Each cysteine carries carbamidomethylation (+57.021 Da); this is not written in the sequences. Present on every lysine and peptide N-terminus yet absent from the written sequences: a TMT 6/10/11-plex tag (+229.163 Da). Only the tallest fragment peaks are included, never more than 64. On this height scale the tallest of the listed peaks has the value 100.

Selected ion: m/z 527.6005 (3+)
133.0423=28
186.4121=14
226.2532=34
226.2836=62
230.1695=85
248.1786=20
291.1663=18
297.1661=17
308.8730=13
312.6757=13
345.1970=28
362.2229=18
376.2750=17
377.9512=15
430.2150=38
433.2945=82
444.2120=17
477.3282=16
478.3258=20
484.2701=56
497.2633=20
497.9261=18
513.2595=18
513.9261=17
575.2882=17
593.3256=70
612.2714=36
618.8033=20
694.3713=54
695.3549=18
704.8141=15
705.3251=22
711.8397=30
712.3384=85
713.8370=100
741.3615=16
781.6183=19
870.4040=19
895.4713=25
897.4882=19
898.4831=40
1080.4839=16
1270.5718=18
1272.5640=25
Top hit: DRPCETCGK (0.99)
Calculated monoisotopic mass: 1579.7852 Da
Mass error: -3.5 ppm
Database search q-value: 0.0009
Taxon: Homo sapiens
Peak annotations:
133.0423=28 <imm. C(cam)>
186.4121=14 <n/a>
226.2532=34 <n/a>
226.2836=62 <n/a>
230.1695=85 <cleaved tag>
248.1786=20 <n/a>
291.1663=18 <b3-NH3^2+>
297.1661=17 <y3^2+>
308.8730=13 <n/a>
312.6757=13 <n/a>
345.1970=28 <b1>
362.2229=18 <n/a>
376.2750=17 <y1>
377.9512=15 <n/a>
430.2150=38 <n/a>
433.2945=82 <y2>
444.2120=17 <b5^2+>
477.3282=16 <n/a>
478.3258=20 <n/a>
484.2701=56 <b2-NH3>
497.2633=20 <n/a>
497.9261=18 <n/a>
513.2595=18 <n/a>
513.9261=17 <n/a>
575.2882=17 <n/a>
593.3256=70 <y3>
612.2714=36 <n/a>
618.8033=20 <y8^2+>
694.3713=54 <y4>
695.3549=18 <n/a>
704.8141=15 <n/a>
705.3251=22 <n/a>
711.8397=30 <n/a>
712.3384=85 <n/a>
713.8370=100 <n/a>
741.3615=16 <b4-NH3>
781.6183=19 <n/a>
870.4040=19 <b5-NH3>
895.4713=25 <n/a>
897.4882=19 <n/a>
898.4831=40 <n/a>
1080.4839=16 <y7>
1270.5718=18 <n/a>
1272.5640=25 <n/a>

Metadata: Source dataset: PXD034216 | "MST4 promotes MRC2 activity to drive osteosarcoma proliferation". Sample source (organism): Homo sapiens. Experimental condition: strain: SaOS-2; material: osteosarcoma cells; tmt mix: MST4 overexpression and empty vector control, three replicates each. Proteins were proteolysed with trypsin. Fragmentation by HCD; spectra measured on Orbitrap Fusion.